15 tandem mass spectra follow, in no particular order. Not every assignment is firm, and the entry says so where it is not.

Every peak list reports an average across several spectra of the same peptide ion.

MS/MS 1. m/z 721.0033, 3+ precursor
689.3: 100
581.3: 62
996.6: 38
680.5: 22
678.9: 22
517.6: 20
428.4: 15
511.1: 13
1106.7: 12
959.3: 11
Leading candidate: GKNKS[Phospho]SENIQSNNVSM[Oxidation]ISK
Conf.: very low, 20%
Not ruled out: GKNKSS[Phospho]ENIQSNNVSM[Oxidation]ISK - very low, 20%; GKNKSSENIQS[Phospho]NNVSM[Oxidation]ISK - very low, 20%; something else - low, 40%
Ion assignments, assuming the first:
689.3: 100 [?]
581.3: 62 [y5+]
996.6: 38 [?]
680.5: 22 [y6+]
678.9: 22 [?]
517.6: 20 [?]
428.4: 15 [b4+]
511.1: 13 [b9-H2O++]
1106.7: 12 [y10-NH3+]
959.3: 11 [b18-H3PO4++]

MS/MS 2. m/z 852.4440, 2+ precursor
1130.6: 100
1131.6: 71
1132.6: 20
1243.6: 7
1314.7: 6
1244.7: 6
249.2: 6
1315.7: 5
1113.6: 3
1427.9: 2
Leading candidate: YIIALPFFLNTS[Phospho]PK
Conf.: moderate, 80%
Not ruled out: YIIALPFFLNT[Phospho]SPK - very low, 10%
Ion assignments, assuming the first:
1130.6: 100 [y9+]
1131.6: 71 [y9+ M+1]
1132.6: 20 [?]
1243.6: 7 [y10+]
1314.7: 6 [y11+]
1244.7: 6 [y10+ M+1]
249.2: 6 [a2+]
1315.7: 5 [y11+ M+1]
1113.6: 3 [y9-NH3+]
1427.9: 2 [y12+]

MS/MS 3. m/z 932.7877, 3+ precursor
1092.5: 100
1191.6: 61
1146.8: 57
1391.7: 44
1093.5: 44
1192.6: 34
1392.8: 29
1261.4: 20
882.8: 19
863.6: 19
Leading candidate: KKNPDDQIS[Phospho]SLVSLVDNMNITQEK
Conf.: low, 40%
Not ruled out: KKNPDDQISS[Phospho]LVSLVDNMNITQEK - low, 40%; KKNPDDQISSLVS[Phospho]LVDNMNITQEK - very low, 5%
Ion assignments, assuming the first:
1092.5: 100 [y9+]
1191.6: 61 [y10+]
1146.8: 57 [b20++]
1391.7: 44 [y12+]
1093.5: 44 [y9+ M+1]
1192.6: 34 [y10+ M+1]
1392.8: 29 [y12+ M+1]
1261.4: 20 [b22++]
882.8: 19 [?]
863.6: 19 [y7+]

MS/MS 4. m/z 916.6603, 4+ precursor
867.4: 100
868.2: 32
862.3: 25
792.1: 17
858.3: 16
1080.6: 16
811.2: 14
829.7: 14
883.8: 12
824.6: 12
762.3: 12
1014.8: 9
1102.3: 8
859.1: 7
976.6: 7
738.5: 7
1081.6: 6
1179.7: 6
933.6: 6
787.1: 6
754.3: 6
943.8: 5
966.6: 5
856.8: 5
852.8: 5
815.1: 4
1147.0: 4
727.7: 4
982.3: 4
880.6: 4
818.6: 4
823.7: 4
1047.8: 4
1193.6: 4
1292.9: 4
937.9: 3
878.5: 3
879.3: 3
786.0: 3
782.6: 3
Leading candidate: KSDEEDNES[Phospho]VKHENHVNDGNLLNVEDVYSVR
Conf.: low, 50%
Not ruled out: KS[Phospho]DEEDNESVKHENHVNDGNLLNVEDVYSVR - low, 40%
Ion assignments, assuming the first:
867.4: 100 [y7+]
868.2: 32 [?]
862.3: 25 [b22+++]
792.1: 17 [b21-H3PO4+++]
858.3: 16 [?]
1080.6: 16 [y9+]
811.2: 14 [?]
829.7: 14 [b22-H3PO4+++]
883.8: 12 [?]
824.6: 12 [b21+++]
762.3: 12 [?]
1014.8: 9 [b26+++]
1102.3: 8 [?]
859.1: 7 [?]
976.6: 7 [?]
738.5: 7 [y6+]
1081.6: 6 [y9+ M+1]
1179.7: 6 [?]
933.6: 6 [?]
787.1: 6 [?]
754.3: 6 [?]
943.8: 5 [?]
966.6: 5 [y8+]
856.8: 5 [?]
852.8: 5 [?]
815.1: 4 [?]
1147.0: 4 [?]
727.7: 4 [?]
982.3: 4 [?]
880.6: 4 [?]
818.6: 4 [?]
823.7: 4 [?]
1047.8: 4 [?]
1193.6: 4 [y10+]
1292.9: 4 [b22++]
937.9: 3 [?]
878.5: 3 [?]
879.3: 3 [?]
786.0: 3 [?]
782.6: 3 [?]

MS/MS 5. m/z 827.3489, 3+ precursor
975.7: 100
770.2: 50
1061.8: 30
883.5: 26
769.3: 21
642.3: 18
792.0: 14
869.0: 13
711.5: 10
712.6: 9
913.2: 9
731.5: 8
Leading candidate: QDDATGAGQDS[Phospho]ENEVSLVSGHQR
Conf.: very low, 35%
Not ruled out: QDDATGAGQDSENEVSLVS[Phospho]GHQR - very low, 10%; QDDATGAGQDSENEVS[Phospho]LVSGHQR - very low, 10%; something else - low, 45%
Ion assignments, assuming the first:
975.7: 100 [y18++]
770.2: 50 [y14-H3PO4++]
1061.8: 30 [y20++]
883.5: 26 [y8+]
769.3: 21 [?]
642.3: 18 [b7-NH3+]
792.0: 14 [?]
869.0: 13 [?]
711.5: 10 [?]
712.6: 9 [?]
913.2: 9 [?]
731.5: 8 [?]

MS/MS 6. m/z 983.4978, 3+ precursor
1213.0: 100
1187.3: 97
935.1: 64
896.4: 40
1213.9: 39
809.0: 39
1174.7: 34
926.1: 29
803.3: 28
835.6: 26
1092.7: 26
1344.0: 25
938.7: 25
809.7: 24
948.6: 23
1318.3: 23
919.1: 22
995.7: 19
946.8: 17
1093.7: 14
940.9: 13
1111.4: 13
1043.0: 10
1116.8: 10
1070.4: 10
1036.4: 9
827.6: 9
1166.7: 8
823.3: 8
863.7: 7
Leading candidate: VYFDPAHESGAINVNEIKENIFEGKK
Conf.: low, 60%
Not ruled out: something else - low, 40%
Ion assignments:
1213.0: 100 [y22++]
1187.3: 97 [?]
935.1: 64 [b25+++]
896.4: 40 [y24+++]
1213.9: 39 [?]
809.0: 39 [y22+++]
1174.7: 34 [b11+]
926.1: 29 [?]
803.3: 28 [?]
835.6: 26 [y7+]
1092.7: 26 [y9+]
1344.0: 25 [y24++]
938.7: 25 [?]
809.7: 24 [?]
948.6: 23 [?]
1318.3: 23 [?]
919.1: 22 [?]
995.7: 19 [y18++]
946.8: 17 [?]
1093.7: 14 [y9+ M+1]
940.9: 13 [?]
1111.4: 13 [?]
1043.0: 10 [?]
1116.8: 10 [?]
1070.4: 10 [?]
1036.4: 9 [?]
827.6: 9 [?]
1166.7: 8 [?]
823.3: 8 [?]
863.7: 7 [b16-H2O++]

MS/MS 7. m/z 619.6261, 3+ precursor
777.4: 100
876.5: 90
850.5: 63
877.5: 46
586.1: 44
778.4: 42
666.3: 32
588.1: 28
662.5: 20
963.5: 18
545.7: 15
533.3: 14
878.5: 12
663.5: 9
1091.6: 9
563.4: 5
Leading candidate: RES[Phospho]NVTTIVDEEKEK
Conf.: moderate, 70%
Not ruled out: RESNVT[Phospho]TIVDEEKEK - very low, 25%; RESNVTT[Phospho]IVDEEKEK - very low, 5%
Ion assignments, assuming the first:
777.4: 100 [y6+]
876.5: 90 [y7+]
850.5: 63 [?]
877.5: 46 [y7+ M+1]
586.1: 44 [?]
778.4: 42 [y6+ M+1]
666.3: 32 [b5+]
588.1: 28 [?]
662.5: 20 [y5+]
963.5: 18 [b8-H2O+]
545.7: 15 [y9++]
533.3: 14 [y4+]
878.5: 12 [?]
663.5: 9 [y5+ M+1]
1091.6: 9 [?]
563.4: 5 [?]

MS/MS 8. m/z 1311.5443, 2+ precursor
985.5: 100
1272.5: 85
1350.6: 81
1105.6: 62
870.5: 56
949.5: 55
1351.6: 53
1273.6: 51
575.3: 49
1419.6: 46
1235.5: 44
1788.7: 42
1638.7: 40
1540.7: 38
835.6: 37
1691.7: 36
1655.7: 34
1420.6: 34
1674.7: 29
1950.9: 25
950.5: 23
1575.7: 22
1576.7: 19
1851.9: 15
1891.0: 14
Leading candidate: LYNNEHVDSYDS[Phospho]GVDC[Carbamidomethyl]VSVQNK
Conf.: high, 90%
Mods: phosphorylation on S12 and carbamidomethylation on C16; Share of listed intensity explained: 81%
Ion assignments:
985.5: 100 [b8+]
1272.5: 85 [y11+]
1350.6: 81 [b11+]
1105.6: 62 [y10+]
870.5: 56 [b7+]
949.5: 55 [y8+]
1351.6: 53 [b11+ M+1]
1273.6: 51 [y11+ M+1]
575.3: 49 [y5+]
1419.6: 46 [b12-H3PO4+]
1235.5: 44 [b10+]
1788.7: 42 [b15+]
1638.7: 40 [?]
1540.7: 38 [?]
835.6: 37 [?]
1691.7: 36 [?]
1655.7: 34 [b14-H2O+]
1420.6: 34 [b12-H3PO4+ M+1]
1674.7: 29 [?]
1950.9: 25 [?]
950.5: 23 [y8+ M+1]
1575.7: 22 [b14-H3PO4+]
1576.7: 19 [b14-H3PO4+ M+1]
1851.9: 15 [y16+]
1891.0: 14 [y17-H3PO4+]

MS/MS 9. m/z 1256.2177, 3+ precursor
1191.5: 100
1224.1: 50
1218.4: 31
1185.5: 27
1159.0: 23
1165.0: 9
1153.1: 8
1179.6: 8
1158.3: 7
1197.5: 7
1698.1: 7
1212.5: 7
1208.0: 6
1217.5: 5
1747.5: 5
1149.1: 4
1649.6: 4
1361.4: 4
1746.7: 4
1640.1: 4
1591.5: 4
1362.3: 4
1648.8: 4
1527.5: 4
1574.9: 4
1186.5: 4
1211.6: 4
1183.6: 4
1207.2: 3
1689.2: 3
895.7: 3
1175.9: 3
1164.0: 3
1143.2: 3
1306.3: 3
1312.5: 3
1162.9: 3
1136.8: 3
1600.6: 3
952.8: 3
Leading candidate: ILKS[Phospho]S[Phospho]EEVGEHTNSIINEDINKDQT[Phospho]DIIDEK
Conf.: very low, 15%
Not ruled out: ILKS[Phospho]S[Phospho]EEVGEHTNS[Phospho]IINEDINKDQTDIIDEK - very low, 15%; ILKS[Phospho]SEEVGEHTNS[Phospho]IINEDINKDQT[Phospho]DIIDEK - very low, 5%; something else - moderate, 65%
Ion assignments, assuming the first:
1191.5: 100 [?]
1224.1: 50 [?]
1218.4: 31 [?]
1185.5: 27 [?]
1159.0: 23 [b29-NH3+++ or b29-H2O+++]
1165.0: 9 [b29+++]
1153.1: 8 [?]
1179.6: 8 [?]
1158.3: 7 [?]
1197.5: 7 [?]
1698.1: 7 [?]
1212.5: 7 [?]
1208.0: 6 [?]
1217.5: 5 [?]
1747.5: 5 [?]
1149.1: 4 [y19++]
1649.6: 4 [?]
1361.4: 4 [?]
1746.7: 4 [?]
1640.1: 4 [?]
1591.5: 4 [?]
1362.3: 4 [?]
1648.8: 4 [?]
1527.5: 4 [?]
1574.9: 4 [?]
1186.5: 4 [?]
1211.6: 4 [?]
1183.6: 4 [?]
1207.2: 3 [?]
1689.2: 3 [?]
895.7: 3 [?]
1175.9: 3 [?]
1164.0: 3 [?]
1143.2: 3 [?]
1306.3: 3 [b22++]
1312.5: 3 [?]
1162.9: 3 [?]
1136.8: 3 [?]
1600.6: 3 [?]
952.8: 3 [?]

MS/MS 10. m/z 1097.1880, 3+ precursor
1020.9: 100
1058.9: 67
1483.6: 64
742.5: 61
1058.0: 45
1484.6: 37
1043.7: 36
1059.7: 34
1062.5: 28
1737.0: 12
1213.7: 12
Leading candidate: TEIPNFNHLLSIIAGDAPEDDDDSKNSFSK
Conf.: low, 60%
Not ruled out: something else - low, 40%
Ion assignments:
1020.9: 100 [y28+++]
1058.9: 67 [?]
1483.6: 64 [y13+]
742.5: 61 [?]
1058.0: 45 [?]
1484.6: 37 [y13+ M+1]
1043.7: 36 [?]
1059.7: 34 [?]
1062.5: 28 [?]
1737.0: 12 [?]
1213.7: 12 [?]

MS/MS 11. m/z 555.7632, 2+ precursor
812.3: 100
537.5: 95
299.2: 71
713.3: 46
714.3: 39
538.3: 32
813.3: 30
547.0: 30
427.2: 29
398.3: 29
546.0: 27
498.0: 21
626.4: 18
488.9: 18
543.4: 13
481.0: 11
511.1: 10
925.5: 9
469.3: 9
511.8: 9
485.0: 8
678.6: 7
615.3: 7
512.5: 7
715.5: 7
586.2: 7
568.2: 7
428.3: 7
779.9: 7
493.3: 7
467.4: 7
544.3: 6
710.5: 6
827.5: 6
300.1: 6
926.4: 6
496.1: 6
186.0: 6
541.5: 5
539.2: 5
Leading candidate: NAIVSTPS[Phospho]NK
Conf.: moderate, 65%
Not ruled out: NAIVST[Phospho]PSNK - very low, 30%
Ion assignments, assuming the first:
812.3: 100 [y7+]
537.5: 95 [?]
299.2: 71 [b3+]
713.3: 46 [y6+]
714.3: 39 [?]
538.3: 32 [?]
813.3: 30 [y7+ M+1]
547.0: 30 [precursor-H2O++]
427.2: 29 [y4-H3PO4+]
398.3: 29 [b4+]
546.0: 27 [?]
498.0: 21 [?]
626.4: 18 [y5+]
488.9: 18 [?]
543.4: 13 [?]
481.0: 11 [?]
511.1: 10 [?]
925.5: 9 [y8+]
469.3: 9 [?]
511.8: 9 [?]
485.0: 8 [?]
678.6: 7 [?]
615.3: 7 [y6-H3PO4+]
512.5: 7 [?]
715.5: 7 [?]
586.2: 7 [b6+]
568.2: 7 [b6-H2O+]
428.3: 7 [y4-H3PO4+ M+1]
779.9: 7 [?]
493.3: 7 [?]
467.4: 7 [b5-H2O+]
544.3: 6 [?]
710.5: 6 [?]
827.5: 6 [y8-H3PO4+]
300.1: 6 [?]
926.4: 6 [y8+ M+1]
496.1: 6 [?]
186.0: 6 [b2+]
541.5: 5 [?]
539.2: 5 [?]

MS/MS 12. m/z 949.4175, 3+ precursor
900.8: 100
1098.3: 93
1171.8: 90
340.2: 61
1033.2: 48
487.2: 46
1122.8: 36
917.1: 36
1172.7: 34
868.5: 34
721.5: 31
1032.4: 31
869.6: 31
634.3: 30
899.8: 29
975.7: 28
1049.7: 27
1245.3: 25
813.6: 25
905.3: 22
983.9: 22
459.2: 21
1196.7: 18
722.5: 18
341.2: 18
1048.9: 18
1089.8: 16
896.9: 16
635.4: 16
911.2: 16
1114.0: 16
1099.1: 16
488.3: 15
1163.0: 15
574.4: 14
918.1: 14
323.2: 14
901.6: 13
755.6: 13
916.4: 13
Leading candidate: ENNFFMNNLDS[Phospho]EDEKAFFSLLNK
Conf.: very high, 98%
Mods: phosphorylation on S11; Share of listed intensity explained: 51%
Ion assignments:
900.8: 100 [?]
1098.3: 93 [y18++]
1171.8: 90 [y19++]
340.2: 61 [?]
1033.2: 48 [?]
487.2: 46 [y4+]
1122.8: 36 [y19-H3PO4++]
917.1: 36 [precursor-H3PO4+++]
1172.7: 34 [?]
868.5: 34 [y7+]
721.5: 31 [y6+]
1032.4: 31 [y17++]
869.6: 31 [?]
634.3: 30 [b5-H2O+]
899.8: 29 [?]
975.7: 28 [y16++]
1049.7: 27 [?]
1245.3: 25 [y20++]
813.6: 25 [?]
905.3: 22 [b15-H3PO4++]
983.9: 22 [?]
459.2: 21 [?]
1196.7: 18 [y10+]
722.5: 18 [y6+ M+1]
341.2: 18 [?]
1048.9: 18 [?]
1089.8: 16 [?]
896.9: 16 [?]
635.4: 16 [b5-H2O+ M+1]
911.2: 16 [?]
1114.0: 16 [?]
1099.1: 16 [?]
488.3: 15 [y4+ M+1]
1163.0: 15 [?]
574.4: 14 [y5+]
918.1: 14 [?]
323.2: 14 [?]
901.6: 13 [?]
755.6: 13 [y13-H3PO4++]
916.4: 13 [?]

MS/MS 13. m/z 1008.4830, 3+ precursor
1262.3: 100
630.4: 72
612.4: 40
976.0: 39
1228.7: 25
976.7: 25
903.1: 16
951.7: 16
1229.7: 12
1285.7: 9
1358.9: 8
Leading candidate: EGSINEDIVKEAS[Phospho]ITEEVEQIEPVTGK
Conf.: very low, 35%
Not ruled out: EGSINEDIVKEASIT[Phospho]EEVEQIEPVTGK - very low, 10%; EGS[Phospho]INEDIVKEASITEEVEQIEPVTGK - very low, 10%; something else - low, 45%
Ion assignments, assuming the first:
1262.3: 100 [y22++ or b22++]
630.4: 72 [y6+ or b6+]
612.4: 40 [b6-H2O+ or y6-H2O+]
976.0: 39 [precursor-H3PO4+++]
1228.7: 25 [y11+]
976.7: 25 [?]
903.1: 16 [?]
951.7: 16 [?]
1229.7: 12 [y11+ M+1]
1285.7: 9 [b12+]
1358.9: 8 [?]

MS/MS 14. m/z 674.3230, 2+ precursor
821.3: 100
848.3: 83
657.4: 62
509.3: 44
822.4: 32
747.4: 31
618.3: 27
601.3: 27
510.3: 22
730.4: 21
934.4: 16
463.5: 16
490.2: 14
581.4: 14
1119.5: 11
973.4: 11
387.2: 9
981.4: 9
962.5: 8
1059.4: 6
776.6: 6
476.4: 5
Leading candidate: SIDALTENENNK
Conf.: high, 90%
Mods: none; Share of listed intensity explained: 37%
Ion assignments:
821.3: 100 [?]
848.3: 83 [y7+]
657.4: 62 [?]
509.3: 44 [?]
822.4: 32 [?]
747.4: 31 [y6+]
618.3: 27 [y5+]
601.3: 27 [b6+]
510.3: 22 [?]
730.4: 21 [b7+]
934.4: 16 [?]
463.5: 16 [?]
490.2: 14 [?]
581.4: 14 [?]
1119.5: 11 [?]
973.4: 11 [b9+]
387.2: 9 [b4+]
981.4: 9 [?]
962.5: 8 [?]
1059.4: 6 [a10+]
776.6: 6 [?]
476.4: 5 [?]

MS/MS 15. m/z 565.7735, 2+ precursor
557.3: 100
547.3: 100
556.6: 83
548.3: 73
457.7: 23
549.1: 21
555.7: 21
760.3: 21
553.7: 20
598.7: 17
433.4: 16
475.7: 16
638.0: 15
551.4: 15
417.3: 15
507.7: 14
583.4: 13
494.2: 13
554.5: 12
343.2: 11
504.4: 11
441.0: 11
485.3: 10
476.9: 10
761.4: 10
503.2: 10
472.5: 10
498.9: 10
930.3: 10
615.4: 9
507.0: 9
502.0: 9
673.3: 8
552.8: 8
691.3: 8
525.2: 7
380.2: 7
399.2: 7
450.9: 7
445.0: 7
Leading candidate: LSGLSESM[Oxidation]YK
Conf.: high, 90%
Mods: oxidation on M8; Share of listed intensity explained: 18%
Ion assignments:
557.3: 100 [?]
547.3: 100 [?]
556.6: 83 [precursor-H2O++]
548.3: 73 [?]
457.7: 23 [?]
549.1: 21 [?]
555.7: 21 [?]
760.3: 21 [y6+]
553.7: 20 [?]
598.7: 17 [?]
433.4: 16 [?]
475.7: 16 [?]
638.0: 15 [?]
551.4: 15 [?]
417.3: 15 [?]
507.7: 14 [?]
583.4: 13 [?]
494.2: 13 [?]
554.5: 12 [?]
343.2: 11 [a4+]
504.4: 11 [?]
441.0: 11 [?]
485.3: 10 [?]
476.9: 10 [?]
761.4: 10 [y6+ M+1]
503.2: 10 [?]
472.5: 10 [?]
498.9: 10 [?]
930.3: 10 [y8+]
615.4: 9 [?]
507.0: 9 [?]
502.0: 9 [?]
673.3: 8 [y5+]
552.8: 8 [?]
691.3: 8 [?]
525.2: 7 [?]
380.2: 7 [?]
399.2: 7 [?]
450.9: 7 [?]
445.0: 7 [?]

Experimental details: This one is from Plasmodium falciparum. Fragmented using CID. Fragment tolerance: 0.5 m/z.